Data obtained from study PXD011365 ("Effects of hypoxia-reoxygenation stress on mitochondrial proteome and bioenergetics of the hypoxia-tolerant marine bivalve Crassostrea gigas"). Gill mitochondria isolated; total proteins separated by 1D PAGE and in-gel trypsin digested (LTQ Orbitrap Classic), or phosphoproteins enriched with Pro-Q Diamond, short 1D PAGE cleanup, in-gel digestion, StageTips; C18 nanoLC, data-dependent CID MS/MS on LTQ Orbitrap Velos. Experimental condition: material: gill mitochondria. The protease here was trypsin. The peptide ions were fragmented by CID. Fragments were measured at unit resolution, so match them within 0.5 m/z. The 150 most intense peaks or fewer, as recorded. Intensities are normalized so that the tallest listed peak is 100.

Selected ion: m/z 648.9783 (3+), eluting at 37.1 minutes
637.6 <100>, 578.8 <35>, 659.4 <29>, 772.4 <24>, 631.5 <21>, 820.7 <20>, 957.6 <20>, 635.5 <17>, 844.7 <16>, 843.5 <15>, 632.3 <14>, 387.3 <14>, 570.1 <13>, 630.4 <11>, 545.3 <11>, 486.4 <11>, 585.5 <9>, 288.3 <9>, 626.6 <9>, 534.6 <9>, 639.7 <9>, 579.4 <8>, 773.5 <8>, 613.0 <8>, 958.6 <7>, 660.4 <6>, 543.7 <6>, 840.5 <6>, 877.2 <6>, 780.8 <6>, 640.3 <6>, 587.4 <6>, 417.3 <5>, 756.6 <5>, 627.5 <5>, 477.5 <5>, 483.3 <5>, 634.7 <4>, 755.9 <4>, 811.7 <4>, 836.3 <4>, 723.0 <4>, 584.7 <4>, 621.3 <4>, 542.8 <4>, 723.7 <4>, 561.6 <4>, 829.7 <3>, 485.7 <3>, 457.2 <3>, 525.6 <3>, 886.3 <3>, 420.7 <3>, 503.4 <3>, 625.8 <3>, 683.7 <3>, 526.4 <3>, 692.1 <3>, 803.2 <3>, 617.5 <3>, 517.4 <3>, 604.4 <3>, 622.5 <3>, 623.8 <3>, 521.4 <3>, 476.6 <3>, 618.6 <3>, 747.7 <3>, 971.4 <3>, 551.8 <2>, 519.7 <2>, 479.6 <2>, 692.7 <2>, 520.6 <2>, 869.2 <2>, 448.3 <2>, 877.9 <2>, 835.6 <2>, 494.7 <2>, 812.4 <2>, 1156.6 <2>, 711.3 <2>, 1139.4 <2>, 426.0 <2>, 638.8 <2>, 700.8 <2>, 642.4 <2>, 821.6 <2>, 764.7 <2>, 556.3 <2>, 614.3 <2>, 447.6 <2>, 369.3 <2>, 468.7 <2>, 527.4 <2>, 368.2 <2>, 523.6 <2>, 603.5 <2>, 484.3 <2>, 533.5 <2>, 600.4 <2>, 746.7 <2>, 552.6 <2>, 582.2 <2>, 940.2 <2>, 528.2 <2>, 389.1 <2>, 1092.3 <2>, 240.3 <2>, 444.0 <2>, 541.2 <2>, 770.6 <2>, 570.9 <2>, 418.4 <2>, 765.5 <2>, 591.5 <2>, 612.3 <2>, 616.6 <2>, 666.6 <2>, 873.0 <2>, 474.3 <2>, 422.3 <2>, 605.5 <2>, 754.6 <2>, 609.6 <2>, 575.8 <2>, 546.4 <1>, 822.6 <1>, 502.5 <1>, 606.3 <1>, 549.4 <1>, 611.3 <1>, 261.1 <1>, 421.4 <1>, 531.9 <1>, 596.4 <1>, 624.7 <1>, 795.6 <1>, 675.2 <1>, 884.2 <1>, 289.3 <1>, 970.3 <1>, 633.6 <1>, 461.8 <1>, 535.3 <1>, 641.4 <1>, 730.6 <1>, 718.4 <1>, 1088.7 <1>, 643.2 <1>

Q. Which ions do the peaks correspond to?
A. 288.3 is y2 +LR; 417.3 is y3 +E; 545.3 is y4 +Q; 659.4 is y5 +N; 772.4 is y6 +L; 843.5 is y7 +A; 957.6 is y8 +N; 723.0 is y12(2+); 844.7 is y14(2+) +QD; 551.8 is b9(2+); 418.4 is y3 13C; 546.4 is y4 13C; 660.4 is y5 13C; 773.5 is y6 13C; 958.6 is y8 13C

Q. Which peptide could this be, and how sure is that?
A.
* QEQDKNNMNALNQELR, 99%

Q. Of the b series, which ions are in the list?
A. b9.

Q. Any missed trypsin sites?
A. The count is 1, after K5.

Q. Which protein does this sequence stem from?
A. Rootletin-like coiled-coil domain-containing protein (A0A8W8K042), residues 1150 to 1165; it is shared, with other genes numbering 1.

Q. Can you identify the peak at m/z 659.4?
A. m/z 659.4 is y5: the last 5 residues (NQELR), charge 1+.